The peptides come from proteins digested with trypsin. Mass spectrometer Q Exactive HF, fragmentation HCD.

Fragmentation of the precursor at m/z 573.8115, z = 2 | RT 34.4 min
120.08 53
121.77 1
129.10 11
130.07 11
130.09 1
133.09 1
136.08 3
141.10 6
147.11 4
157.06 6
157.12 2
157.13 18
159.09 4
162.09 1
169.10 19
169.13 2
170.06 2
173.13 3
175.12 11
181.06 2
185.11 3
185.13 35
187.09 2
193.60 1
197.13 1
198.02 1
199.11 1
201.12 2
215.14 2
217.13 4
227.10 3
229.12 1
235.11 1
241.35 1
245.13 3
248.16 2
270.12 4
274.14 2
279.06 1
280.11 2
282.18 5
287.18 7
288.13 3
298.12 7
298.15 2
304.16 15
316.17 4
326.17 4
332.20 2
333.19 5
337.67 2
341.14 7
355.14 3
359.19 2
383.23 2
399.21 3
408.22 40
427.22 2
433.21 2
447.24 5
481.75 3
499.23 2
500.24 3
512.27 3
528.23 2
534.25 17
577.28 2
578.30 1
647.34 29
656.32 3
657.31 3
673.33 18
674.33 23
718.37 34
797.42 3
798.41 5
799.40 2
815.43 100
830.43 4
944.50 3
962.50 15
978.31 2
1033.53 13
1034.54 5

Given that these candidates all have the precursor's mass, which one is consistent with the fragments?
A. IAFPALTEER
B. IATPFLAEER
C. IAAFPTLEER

(A)

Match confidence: confident
Marked peaks: {"120.08": "imm(F)", "141.10": "internal PA-CO", "157.13": "a2", "169.10": "internal PA", "175.12": "y1", "185.13": "b2", "197.13": "internal LT-H2O", "215.14": "internal LT", "217.13": "internal FP-CO", "245.13": "internal FP", "282.18": "internal PAL", "304.16": "y2", "316.17": "internal AFP", "332.20": "b3", "383.23": "internal PALT", "399.21": "y7-H2O^2", "408.22": "y7^2", "433.21": "y3", "481.75": "y8^2", "512.27": "internal PALTE", "534.25": "y4", "647.34": "y5", "718.37": "y6", "797.42": "y7-H2O", "815.43": "y7", "962.50": "y8", "1033.53": "y9"}